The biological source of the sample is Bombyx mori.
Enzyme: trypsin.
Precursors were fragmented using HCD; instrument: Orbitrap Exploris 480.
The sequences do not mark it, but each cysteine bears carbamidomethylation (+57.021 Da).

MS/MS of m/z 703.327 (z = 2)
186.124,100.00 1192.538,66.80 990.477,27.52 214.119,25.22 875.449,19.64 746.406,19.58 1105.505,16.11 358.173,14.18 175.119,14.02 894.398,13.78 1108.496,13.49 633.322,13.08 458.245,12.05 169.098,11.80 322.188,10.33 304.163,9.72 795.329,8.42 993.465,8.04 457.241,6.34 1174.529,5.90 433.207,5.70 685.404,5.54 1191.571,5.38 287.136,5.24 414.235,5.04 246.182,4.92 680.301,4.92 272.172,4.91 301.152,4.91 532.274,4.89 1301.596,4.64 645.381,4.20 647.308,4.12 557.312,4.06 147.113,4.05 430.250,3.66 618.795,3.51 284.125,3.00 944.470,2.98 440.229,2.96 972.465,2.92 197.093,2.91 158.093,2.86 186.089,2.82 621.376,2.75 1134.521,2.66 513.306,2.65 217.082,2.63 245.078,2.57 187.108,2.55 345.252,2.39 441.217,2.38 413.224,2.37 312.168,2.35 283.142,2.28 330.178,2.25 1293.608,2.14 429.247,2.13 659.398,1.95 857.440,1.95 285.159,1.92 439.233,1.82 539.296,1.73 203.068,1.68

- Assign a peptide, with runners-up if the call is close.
  NVSDN(+0.98)ELTVEER, 99%

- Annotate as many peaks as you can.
  - y1 +R, 175.119
- y2 +E, 304.163
- y3 +E, 433.207
- y4 +V, 532.274
- y5 +T, 633.322
- y6 +L, 746.406
- y7 +E, 875.449
- y8 +N(+0.98), 990.477
- y9 +D, 1105.505
- y10 +S, 1192.538
- b2 +NV, 214.119
- b3 +S, 301.152
- y1-NH3, 158.093
- y2-NH3, 287.136
- y7-H2O, 857.440
- y8-H2O, 972.465
- y10-H2O, 1174.529
- b2-NH3, 197.093
- b3-H2O, 283.142
- b3-NH3, 284.125
- a2, 186.124
- int. VS-H2O, 169.098
- int. VS, 187.108
- int. SD, 203.068
- int. N(+0.98)E-CO, 217.082
- int. N(+0.98)E, 245.078

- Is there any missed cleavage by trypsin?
  No site was missed.

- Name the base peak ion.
  m/z 186.124 is due to a2, that is, the first 2 residues (NV), charge 1+, minus CO.

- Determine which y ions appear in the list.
  y1, y2, y3, y4, y5, y6, y7, y8, y9 and y10.